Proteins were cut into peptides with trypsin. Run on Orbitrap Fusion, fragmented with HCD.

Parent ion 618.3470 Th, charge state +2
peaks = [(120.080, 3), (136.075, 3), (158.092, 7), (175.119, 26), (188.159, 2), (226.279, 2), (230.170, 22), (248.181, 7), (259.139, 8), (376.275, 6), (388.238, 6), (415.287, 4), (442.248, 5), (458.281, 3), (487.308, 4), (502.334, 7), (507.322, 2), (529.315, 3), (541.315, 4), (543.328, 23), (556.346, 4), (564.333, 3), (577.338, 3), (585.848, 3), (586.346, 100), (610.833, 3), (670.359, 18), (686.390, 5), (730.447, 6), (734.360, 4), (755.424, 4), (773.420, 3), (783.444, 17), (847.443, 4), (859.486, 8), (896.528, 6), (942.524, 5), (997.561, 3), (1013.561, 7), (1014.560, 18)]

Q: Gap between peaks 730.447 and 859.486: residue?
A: The residue mass of glutamate (E) is 129.043, which matches the gap of 129.039.

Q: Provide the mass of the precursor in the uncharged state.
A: The m/z less the proton mass (1.00728), all multiplied by 2, is 1234.679 Da.

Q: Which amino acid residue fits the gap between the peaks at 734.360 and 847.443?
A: The separation is 113.083, consistent with leucine or isoleucine (L/I) at residue mass 113.084.

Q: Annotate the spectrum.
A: y1 +R = 175.12 | y4 +LIT = 502.33 | y6 +VE = 730.45 | y7 +E = 859.49 | b4 = 734.36 | b5 +L = 847.44 | y1-NH3 = 158.09 | y2-NH3 = 259.14 | b2-CH4SO = 442.25 | b3-CH4SO = 541.32 | b4-CH4SO = 670.36 | b5-CH4SO = 783.44 | b6-CH4SO = 896.53 | b6-H2O = 942.52 | prec-CH4SO^2 = 586.35 | cleaved tag = 230.17

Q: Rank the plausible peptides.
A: [+229.1629]-M[+15.9949]EVELITR
How sure: 0.99

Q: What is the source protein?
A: Negative elongation factor B (NELFB, Q8WX92), residues 365 to 372.

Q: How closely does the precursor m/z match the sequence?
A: The error is 0.0 ppm, given a calculated m/z of 618.3470.

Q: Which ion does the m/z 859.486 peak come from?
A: The signal at m/z 859.486 is annotated y7: the last 7 residues (EVELITR), charge 1+.